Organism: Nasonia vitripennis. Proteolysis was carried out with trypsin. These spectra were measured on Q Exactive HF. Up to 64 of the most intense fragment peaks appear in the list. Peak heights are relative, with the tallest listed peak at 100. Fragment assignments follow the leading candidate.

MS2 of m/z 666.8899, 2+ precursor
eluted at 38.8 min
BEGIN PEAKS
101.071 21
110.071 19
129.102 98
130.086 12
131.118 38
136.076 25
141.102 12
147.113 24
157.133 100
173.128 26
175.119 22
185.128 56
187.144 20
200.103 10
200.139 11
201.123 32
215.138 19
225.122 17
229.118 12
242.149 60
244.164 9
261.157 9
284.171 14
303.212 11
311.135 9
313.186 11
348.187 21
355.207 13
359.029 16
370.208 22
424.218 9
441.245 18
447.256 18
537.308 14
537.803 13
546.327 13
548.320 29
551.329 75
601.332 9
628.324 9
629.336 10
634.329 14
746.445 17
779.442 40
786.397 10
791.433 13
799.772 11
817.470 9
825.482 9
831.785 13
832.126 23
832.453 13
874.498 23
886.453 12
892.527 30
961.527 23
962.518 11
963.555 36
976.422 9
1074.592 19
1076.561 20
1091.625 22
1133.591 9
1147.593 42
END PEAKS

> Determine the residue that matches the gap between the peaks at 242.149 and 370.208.
With a residue mass of 128.059, glutamine (Q) matches the gap of 128.059.

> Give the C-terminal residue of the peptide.
The residue is lysine (K).

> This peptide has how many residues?
Residues: 12.

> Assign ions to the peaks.
y1 +K = 147.113 | y2 +H = 284.171 | y3 +A = 355.207 | y5 +PV = 551.329 | y7 +ID = 779.442 | y8 +I = 892.527 | y9 +A = 963.555 | y10 +Q = 1091.625 | b2 +LQ = 242.149 | b3 +Q = 370.208 | b4 +A = 441.245 | y1-H2O = 129.102 | y1-NH3 = 130.086 | y10-NH3 = 1074.592 | y10-NH3²⁺ = 537.803 | y11-H2O²⁺ = 601.332 | b2-NH3 = 225.122 | b4-NH3 = 424.218 | b5-NH3 = 537.308 | b9-NH3 = 961.527 | int QAI = 313.186 | imm(Q) = 101.071 | imm(H) = 110.071

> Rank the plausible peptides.
LQQAIIDPVAHK [good]
Likely also present: AIADSGATVVVSGGK (2+, m/z 666.36): b2 = 185.128 | y3 = 261.157 | y4 = 348.187 | y5 = 447.256 | y6 = 546.327 | y8 = 746.445 | b9 = 786.397 | y10 = 874.498 | y12 = 1076.561 | y13 = 1147.593